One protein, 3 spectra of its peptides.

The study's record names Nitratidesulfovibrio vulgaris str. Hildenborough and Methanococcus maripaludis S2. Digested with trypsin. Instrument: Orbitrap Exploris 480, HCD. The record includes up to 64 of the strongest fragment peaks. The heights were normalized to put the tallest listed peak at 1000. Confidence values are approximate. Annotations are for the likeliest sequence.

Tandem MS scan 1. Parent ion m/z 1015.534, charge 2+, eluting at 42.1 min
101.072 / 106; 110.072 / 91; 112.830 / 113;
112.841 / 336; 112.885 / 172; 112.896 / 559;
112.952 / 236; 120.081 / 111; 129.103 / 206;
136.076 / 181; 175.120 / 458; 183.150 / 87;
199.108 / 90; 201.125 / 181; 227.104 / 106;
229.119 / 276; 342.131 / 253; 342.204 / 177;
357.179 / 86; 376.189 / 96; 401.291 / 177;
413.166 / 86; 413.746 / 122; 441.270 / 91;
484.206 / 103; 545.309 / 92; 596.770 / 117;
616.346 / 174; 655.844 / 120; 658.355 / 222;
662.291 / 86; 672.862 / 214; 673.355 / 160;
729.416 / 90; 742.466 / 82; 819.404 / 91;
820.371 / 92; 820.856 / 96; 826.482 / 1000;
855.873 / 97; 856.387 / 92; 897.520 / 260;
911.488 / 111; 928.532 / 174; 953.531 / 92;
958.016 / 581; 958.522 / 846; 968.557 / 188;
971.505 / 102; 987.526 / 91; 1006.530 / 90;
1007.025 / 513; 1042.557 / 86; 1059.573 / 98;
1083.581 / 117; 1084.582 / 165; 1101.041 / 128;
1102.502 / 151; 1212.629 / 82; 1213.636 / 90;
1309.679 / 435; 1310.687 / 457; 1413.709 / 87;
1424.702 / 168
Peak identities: [(175.120, "y1+"), (401.291, "y3+"), (928.532, "y8+"), (1059.573, "y9+"), (672.862, "y11++"), (958.016, "y16++"), (229.119, "b2+"), (357.179, "b3+"), (201.125, "a2+"), (1006.530, "parent-H2O++"), (1007.025, "parent-NH3++"), (101.072, "Imm-Q"), (958.522, "y16++ isotope")]
Likeliest peptide: DLQLSEREMPGLMELIR
Certainty: secure
Probable second peptide in the scan: EVIVSTLGTAYSLGEVDPEDAAPLAEQIR, 3+, precursor 1015.19. Ions: b3+ 342.204, b4+ 441.270, y4+ 545.309, y5+ 616.346, y7+ 826.482, y8+ 897.520, y9+ 968.557, y10+ 1083.581, y11+ 1212.629, y12+ 1309.679, y13+ 1424.702

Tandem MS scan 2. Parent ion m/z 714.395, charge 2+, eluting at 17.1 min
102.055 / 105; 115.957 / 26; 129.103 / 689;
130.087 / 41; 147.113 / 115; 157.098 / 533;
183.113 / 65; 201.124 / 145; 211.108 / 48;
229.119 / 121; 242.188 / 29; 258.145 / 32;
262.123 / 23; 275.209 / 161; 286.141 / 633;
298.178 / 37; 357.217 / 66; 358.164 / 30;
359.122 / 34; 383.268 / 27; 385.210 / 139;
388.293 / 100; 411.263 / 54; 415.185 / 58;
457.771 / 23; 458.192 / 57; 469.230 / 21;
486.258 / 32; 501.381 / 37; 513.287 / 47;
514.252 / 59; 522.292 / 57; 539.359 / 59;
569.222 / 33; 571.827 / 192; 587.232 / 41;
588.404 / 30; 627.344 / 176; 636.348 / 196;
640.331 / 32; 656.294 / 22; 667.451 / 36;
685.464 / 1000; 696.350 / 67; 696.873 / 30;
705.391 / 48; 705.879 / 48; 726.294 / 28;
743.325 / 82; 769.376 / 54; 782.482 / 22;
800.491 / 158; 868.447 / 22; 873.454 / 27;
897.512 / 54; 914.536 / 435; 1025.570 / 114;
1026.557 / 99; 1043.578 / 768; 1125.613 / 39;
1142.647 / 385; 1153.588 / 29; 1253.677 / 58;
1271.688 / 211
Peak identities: [(147.113, "y1+"), (275.209, "y2+"), (388.293, "y3+"), (501.381, "y4+"), (685.464, "y6+"), (800.491, "y7+"), (914.536, "y8+"), (457.771, "y8++"), (1043.578, "y9+"), (522.292, "y9++"), (1142.647, "y10+"), (571.827, "y10++"), (1271.688, "y11+"), (636.348, "y11++"), (157.098, "b2+"), (286.141, "b3+"), (385.210, "b4+"), (514.252, "b5+"), (743.325, "b7+"), (1153.588, "b11+"), (130.087, "y1-NH3+"), (667.451, "y6-H2O+"), (782.482, "y7-H2O+"), (897.512, "y8-NH3+"), (1025.570, "y9-H2O+"), (1026.557, "y9-NH3+"), (513.287, "y9-H2O++"), (1125.613, "y10-NH3+"), (1253.677, "y11-H2O+"), (627.344, "y11-H2O++"), (726.294, "b7-NH3+"), (129.103, "a2+"), (258.145, "a3+"), (357.217, "a4+"), (486.258, "a5+"), (705.391, "parent-H2O++"), (705.879, "parent-NH3++"), (183.113, "SL-H2O internal"), (201.124, "SL internal"), (211.108, "VE-H2O internal"), (229.119, "VE internal"), (242.188, "LK internal"), (298.178, "PSL internal"), (358.164, "EVE internal"), (359.122, "END internal"), (411.263, "PSLL internal"), (458.192, "VEND internal"), (539.359, "PSLLK internal"), (102.055, "Imm-E")]
Likeliest peptide: GVEVENDPSLLKK
Certainty: secure

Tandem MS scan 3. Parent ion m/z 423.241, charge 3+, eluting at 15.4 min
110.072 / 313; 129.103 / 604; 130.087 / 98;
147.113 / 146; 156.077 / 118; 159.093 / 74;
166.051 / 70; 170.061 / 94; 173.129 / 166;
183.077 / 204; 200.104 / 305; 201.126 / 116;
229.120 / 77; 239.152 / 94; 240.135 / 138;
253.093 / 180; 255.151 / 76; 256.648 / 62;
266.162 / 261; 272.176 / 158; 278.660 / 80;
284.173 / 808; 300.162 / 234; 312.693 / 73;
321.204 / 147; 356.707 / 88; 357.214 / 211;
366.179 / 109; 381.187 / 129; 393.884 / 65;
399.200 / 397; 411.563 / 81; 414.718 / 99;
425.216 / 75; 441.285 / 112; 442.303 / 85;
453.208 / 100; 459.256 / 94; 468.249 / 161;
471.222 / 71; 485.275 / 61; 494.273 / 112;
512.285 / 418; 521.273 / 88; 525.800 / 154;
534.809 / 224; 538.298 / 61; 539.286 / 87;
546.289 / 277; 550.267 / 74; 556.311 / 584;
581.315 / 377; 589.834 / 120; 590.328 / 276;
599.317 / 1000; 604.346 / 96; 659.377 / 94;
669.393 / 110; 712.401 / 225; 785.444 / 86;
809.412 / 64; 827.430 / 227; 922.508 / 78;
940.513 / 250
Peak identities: [(147.113, "y1+"), (284.173, "y2+"), (399.200, "y3+"), (512.285, "y4+"), (256.648, "y4++"), (599.317, "y5+"), (300.162, "y5++"), (712.401, "y6+"), (356.707, "y6++"), (827.430, "y7+"), (940.513, "y8+"), (534.809, "y9++"), (200.104, "b2+"), (441.285, "b4+"), (556.311, "b5+"), (278.660, "b5++"), (669.393, "b6+"), (129.103, "y1-H2O+"), (130.087, "y1-NH3+"), (266.162, "y2-H2O+"), (381.187, "y3-H2O+"), (494.273, "y4-H2O+"), (809.412, "y7-H2O+"), (922.508, "y8-H2O+"), (525.800, "y9-H2O++"), (589.834, "y10-H2O++"), (590.328, "y10-NH3++"), (183.077, "b2-NH3+"), (538.298, "b5-H2O+"), (539.286, "b5-NH3+"), (173.129, "LS-CO internal"), (201.126, "LS internal"), (229.120, "LD internal"), (253.093, "DH internal"), (357.214, "KLD internal"), (366.179, "LDH internal"), (453.208, "SLDH internal"), (485.275, "QKLD internal"), (110.072, "Imm-H")]
Likeliest peptide: AQKLDLSLDHK
Certainty: secure

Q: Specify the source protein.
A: Adenosylhomocysteinase (ahcY, Q72EH1, Nitratidesulfovibrio vulgaris).

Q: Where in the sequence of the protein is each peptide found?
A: AQKLDLSLDHK (7-17), DLQLSEREMPGLMELIR (30-46), GVEVENDPSLLKK (153-165).

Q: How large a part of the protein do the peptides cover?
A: 41 of 479 amino acid residues (9%).